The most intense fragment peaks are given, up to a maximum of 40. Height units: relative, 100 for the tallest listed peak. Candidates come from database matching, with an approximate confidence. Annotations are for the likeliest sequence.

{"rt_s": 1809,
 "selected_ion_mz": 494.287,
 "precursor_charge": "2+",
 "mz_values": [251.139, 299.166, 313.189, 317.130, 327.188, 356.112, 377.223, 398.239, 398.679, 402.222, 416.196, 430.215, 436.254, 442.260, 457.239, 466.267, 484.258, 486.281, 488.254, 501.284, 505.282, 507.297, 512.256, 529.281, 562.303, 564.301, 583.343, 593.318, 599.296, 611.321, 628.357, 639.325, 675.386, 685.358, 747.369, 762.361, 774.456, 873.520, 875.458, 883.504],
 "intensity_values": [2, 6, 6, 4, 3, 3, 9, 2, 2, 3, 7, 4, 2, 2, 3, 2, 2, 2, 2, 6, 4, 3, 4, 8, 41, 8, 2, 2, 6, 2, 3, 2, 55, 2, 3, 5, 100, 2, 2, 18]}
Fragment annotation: 377.223 is y3 +MVK | 505.282 is y4 +Q | 562.303 is y5 +G | 675.386 is y6 +L | 774.456 is y7 +V | 873.520 is y8 +V | 313.189 is b3 +NVV | 488.254 is y4-NH3 | 466.267 is b5-NH3 | 317.130 is int GQM | 398.239 is int VLGQ | 416.196 is int GQMV | 430.215 is int LGQM
Best hit: NVVLGQMVK (high)
PTMs: none
Elemental formula: C43H78N12O12S
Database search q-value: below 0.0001
Neutral mass: 986.559 Da
Order not fixed by the main ion series: M7-K9

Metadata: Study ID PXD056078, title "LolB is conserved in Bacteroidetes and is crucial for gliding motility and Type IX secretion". The sample comes from Flavobacterium johnsoniae. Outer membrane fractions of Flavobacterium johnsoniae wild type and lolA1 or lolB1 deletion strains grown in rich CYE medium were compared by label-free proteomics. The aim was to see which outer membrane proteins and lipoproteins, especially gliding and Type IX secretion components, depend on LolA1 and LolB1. Proteins were proteolysed with trypsin. Instrument: timsTOF Pro.